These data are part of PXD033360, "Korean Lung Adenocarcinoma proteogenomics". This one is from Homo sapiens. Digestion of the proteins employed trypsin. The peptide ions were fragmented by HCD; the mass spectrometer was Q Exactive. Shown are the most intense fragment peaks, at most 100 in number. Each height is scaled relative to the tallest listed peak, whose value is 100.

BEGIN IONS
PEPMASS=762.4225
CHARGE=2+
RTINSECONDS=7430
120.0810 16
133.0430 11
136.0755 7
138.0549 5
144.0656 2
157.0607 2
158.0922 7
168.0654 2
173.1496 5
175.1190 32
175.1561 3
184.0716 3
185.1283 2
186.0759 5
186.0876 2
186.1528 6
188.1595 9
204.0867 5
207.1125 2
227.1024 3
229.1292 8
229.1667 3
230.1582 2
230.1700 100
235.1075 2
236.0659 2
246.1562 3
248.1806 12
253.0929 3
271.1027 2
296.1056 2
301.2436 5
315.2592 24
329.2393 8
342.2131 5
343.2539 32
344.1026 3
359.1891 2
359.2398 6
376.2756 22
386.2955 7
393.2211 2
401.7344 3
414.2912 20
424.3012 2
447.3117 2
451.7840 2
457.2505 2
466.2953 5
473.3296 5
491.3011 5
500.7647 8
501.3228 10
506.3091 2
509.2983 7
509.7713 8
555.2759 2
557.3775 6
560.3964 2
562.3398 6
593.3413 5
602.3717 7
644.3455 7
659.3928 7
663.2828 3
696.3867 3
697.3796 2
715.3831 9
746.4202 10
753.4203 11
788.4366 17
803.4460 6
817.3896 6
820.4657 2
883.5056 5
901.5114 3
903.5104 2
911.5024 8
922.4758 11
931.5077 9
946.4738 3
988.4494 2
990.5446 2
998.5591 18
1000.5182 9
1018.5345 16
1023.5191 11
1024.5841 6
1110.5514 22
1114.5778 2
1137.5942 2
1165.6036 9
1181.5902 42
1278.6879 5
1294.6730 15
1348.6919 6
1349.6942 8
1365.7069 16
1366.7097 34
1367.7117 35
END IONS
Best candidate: [+229.1629]-LASTGSGQSFLAR
Probability correct: 99%
Lower-ranked matches: none
Mods: a TMT 6/10/11-plex tag on the N-terminus | Intensity explained: 53% | Bonds covered: 12 of 12 | Precursor neutral mass: 1522.830 Da
Peak identities: 120.0810 -> Imm-F, 158.0922 -> y1-NH3, 175.1190 -> y1, 185.1283 -> int(LA), 186.0876 -> int(GQ), 207.1125 -> int(SF-CO), 229.1292 -> y2-NH3, 230.1700 -> tag ion, 235.1075 -> int(SF), 246.1562 -> y2, 315.2592 -> a1, 342.2131 -> y3-NH3, 343.2539 -> b1, 359.2398 -> y3, 386.2955 -> a2, 414.2912 -> b2, 473.3296 -> a3, 501.3228 -> b3, 506.3091 -> y4, 593.3413 -> y5, 602.3717 -> b4, 659.3928 -> b5, 746.4202 -> b6, 753.4203 -> precursor-H2O 2+, 803.4460 -> b7, 903.5104 -> a8, 922.4758 -> y9, 931.5077 -> b8, 990.5446 -> a9, 1000.5182 -> b9-H2O, 1018.5345 -> b9, 1023.5191 -> y10, 1110.5514 -> y11, 1165.6036 -> b10, 1181.5902 -> y12, 1278.6879 -> b11